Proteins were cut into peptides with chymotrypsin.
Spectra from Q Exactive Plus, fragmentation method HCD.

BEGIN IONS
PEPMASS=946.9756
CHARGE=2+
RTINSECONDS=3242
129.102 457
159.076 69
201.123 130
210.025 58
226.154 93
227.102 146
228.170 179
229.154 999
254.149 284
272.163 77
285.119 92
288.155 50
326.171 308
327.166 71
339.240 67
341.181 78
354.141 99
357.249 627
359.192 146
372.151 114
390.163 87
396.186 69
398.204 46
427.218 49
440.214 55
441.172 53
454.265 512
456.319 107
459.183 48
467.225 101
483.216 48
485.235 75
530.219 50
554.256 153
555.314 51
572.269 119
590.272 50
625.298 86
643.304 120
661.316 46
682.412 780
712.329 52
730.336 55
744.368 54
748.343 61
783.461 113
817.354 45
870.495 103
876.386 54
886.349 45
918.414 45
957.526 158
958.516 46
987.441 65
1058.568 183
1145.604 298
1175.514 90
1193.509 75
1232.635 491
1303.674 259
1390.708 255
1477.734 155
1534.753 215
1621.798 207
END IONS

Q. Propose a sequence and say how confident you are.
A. ASISGSSASSTSSTPEVKPL
Assignment confidence: 99%
Next best: none

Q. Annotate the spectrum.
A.
- y2 +PL, 229.154
- y3 +K, 357.249
- y4 +V, 456.319
- y6 +PE, 682.412
- y7 +T, 783.461
- y8 +S, 870.495
- y9 +S, 957.526
- y10 +T, 1058.568
- y11 +S, 1145.604
- y12 +S, 1232.635
- y13 +A, 1303.674
- y14 +S, 1390.708
- y15 +S, 1477.734
- y16 +G, 1534.753
- y17 +S, 1621.798
- b2 +AS, 159.076
- b3 +I, 272.163
- b4 +S, 359.192
- b7 +GSS, 590.272
- b8 +A, 661.316
- b9 +S, 748.343
- y3-H2O, 339.240
- b3-H2O, 254.149
- b4-H2O, 341.181
- b5-H2O, 398.204
- b6-H2O, 485.235
- b7-H2O, 572.269
- b8-H2O, 643.304
- b9-H2O, 730.336
- b11-H2O, 918.414
- int SI, 201.123
- int KP, 226.154
- int PE, 227.102
- int VK, 228.170
- int SIS, 288.155
- int PEV, 326.171
- int TPEV, 427.218
- int PEVK, 454.265

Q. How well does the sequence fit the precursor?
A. -0.4 ppm, based on a calculated m/z of 946.9760.

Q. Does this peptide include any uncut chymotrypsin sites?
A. No missed cleavages.